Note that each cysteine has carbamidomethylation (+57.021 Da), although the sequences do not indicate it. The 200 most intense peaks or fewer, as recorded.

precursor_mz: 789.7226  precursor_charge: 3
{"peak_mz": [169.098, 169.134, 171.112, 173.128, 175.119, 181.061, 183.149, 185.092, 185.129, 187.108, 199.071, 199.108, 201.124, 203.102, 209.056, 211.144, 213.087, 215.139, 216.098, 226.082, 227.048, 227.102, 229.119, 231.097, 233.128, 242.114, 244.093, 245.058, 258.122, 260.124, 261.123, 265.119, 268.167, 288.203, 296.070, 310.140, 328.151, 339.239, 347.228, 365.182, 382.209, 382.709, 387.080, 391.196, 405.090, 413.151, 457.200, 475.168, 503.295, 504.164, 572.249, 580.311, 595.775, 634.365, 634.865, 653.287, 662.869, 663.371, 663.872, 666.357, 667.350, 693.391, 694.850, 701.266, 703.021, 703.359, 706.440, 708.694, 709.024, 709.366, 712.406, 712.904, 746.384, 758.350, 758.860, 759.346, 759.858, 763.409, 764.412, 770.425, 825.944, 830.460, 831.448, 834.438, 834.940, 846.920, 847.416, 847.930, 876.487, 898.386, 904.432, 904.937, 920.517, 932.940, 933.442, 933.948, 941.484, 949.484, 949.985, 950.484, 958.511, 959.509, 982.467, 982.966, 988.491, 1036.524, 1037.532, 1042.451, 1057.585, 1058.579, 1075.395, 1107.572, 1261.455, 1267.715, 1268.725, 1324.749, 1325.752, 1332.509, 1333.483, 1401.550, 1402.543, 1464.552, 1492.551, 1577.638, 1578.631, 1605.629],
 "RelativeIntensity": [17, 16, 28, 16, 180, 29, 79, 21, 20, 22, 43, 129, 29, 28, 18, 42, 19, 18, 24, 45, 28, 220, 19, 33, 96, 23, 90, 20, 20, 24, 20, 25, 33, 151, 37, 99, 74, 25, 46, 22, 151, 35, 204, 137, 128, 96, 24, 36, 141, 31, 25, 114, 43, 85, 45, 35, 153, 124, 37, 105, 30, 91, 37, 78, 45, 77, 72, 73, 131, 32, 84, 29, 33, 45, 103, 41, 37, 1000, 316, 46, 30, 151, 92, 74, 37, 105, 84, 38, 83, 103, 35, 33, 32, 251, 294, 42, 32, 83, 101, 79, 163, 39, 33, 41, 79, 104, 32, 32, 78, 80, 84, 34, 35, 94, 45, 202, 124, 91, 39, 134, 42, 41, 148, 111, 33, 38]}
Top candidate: ENPETEEDVGPIVQHIYELR - confident
Calculated mass: 2366.1390 Da; Precursor error: +2.9 ppm; Matched intensity: 32%; Cleavages seen: 13 of 19; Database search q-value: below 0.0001; Taxon: Mus musculus; Observed mass: 2366.146 Da
Annotated peaks:
m/z 175.119: y1
m/z 288.203: y2
m/z 580.311: y4
m/z 693.391: y5
m/z 830.460: y6
m/z 958.511: y7
m/z 1057.585: y8
m/z 1267.715: y10
m/z 634.365: y10++
m/z 1324.749: y11
m/z 662.869: y11++
m/z 712.406: y12++
m/z 834.438: y14++
m/z 949.484: y16++
m/z 708.694: y18+++
m/z 244.093: b2
m/z 941.484: y7-NH3
m/z 825.944: y14-NH3++
m/z 226.082: b2-H2O
m/z 216.098: a2
m/z 268.167: int. GPI
m/z 310.140: int. PET-H2O
m/z 328.151: int. PET
m/z 475.168: int. TEED
m/z 701.266: int. PETEED
m/z 634.865: y10++ isotope
m/z 663.371: y11++ isotope
m/z 663.872: y11++ 2nd isotope
m/z 709.024: y18+++ isotope
m/z 712.904: y12++ isotope
m/z 834.940: y14++ isotope
m/z 949.985: y16++ isotope
m/z 950.484: y16++ 2nd isotope
m/z 959.509: y7 isotope
m/z 1058.579: y8 isotope
m/z 1268.725: y10 isotope
m/z 1325.752: y11 isotope

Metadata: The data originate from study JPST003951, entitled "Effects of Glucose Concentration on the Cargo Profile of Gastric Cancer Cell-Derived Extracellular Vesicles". The sample is from Mus musculus. Experimental condition: strain: GAN-KP gastric cancer cells; material: extracellular vesicles from conditioned medium. For digestion, trypsin was used. The mass spectrometer used for acquisition was Q Exactive.